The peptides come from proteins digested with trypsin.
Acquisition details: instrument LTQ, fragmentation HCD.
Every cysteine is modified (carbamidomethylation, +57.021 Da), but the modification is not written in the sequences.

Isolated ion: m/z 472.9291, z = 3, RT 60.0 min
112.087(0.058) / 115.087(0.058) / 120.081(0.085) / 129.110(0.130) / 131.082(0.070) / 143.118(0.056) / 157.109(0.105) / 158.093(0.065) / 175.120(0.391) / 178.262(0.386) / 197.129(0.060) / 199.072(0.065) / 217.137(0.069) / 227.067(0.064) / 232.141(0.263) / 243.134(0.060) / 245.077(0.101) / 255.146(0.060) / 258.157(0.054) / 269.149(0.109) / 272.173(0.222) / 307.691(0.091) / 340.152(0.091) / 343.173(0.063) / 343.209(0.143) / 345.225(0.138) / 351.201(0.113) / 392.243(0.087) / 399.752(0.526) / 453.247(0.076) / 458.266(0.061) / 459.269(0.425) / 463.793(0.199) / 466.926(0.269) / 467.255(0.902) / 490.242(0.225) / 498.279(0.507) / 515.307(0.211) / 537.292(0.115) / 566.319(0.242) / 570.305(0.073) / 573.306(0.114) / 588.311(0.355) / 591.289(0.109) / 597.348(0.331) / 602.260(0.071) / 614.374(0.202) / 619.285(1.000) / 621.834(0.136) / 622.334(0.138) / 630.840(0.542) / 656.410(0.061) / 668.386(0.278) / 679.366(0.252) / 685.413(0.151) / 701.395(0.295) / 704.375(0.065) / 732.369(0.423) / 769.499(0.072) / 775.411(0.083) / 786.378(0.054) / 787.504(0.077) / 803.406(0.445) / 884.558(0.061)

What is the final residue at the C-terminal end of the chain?
Arginine [R].

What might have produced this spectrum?
REGFELAVSRPR (0.99)

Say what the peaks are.
112.087 [Imm-R-NH3] | 120.081 [Imm-F] | 157.109 [y1-H2O] | 158.093 [y1-NH3] | 175.120 [y1] | 243.134 [int. EL] | 255.146 [y2-NH3] | 258.157 [y4^2+] | 272.173 [y2] | 307.691 [y5^2+] | 343.173 [b3] | 343.209 [y6^2+] | 399.752 [y7^2+] | 466.926 [p-H2O^3+] | 467.255 [p-NH3^3+] | 490.242 [b4] | 498.279 [y4-NH3] | 515.307 [y4] | 566.319 [y10^2+] | 573.306 [b10^2+] | 591.289 [a5] | 597.348 [y5-NH3] | 602.260 [b5-NH3] | 614.374 [y5] | 619.285 [b5] | 621.834 [b11^2+] | 622.334 [b11^2+ M+1] | 630.840 [y11^2+] | 668.386 [y6-NH3] | 685.413 [y6] | 704.375 [a6] | 732.369 [b6] | 775.411 [a7] | 786.378 [b7-NH3] | 803.406 [b7]

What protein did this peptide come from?
Large ribosomal subunit assembly factor BipA (typA, Q2K3C5), residues 374 to 385.

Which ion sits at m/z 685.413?
m/z 685.413 = y6; the last 6 residues (AVSRPR), charge 1+.

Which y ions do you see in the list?
y1, y2, y4, y5, y6, y7, y10 and y11.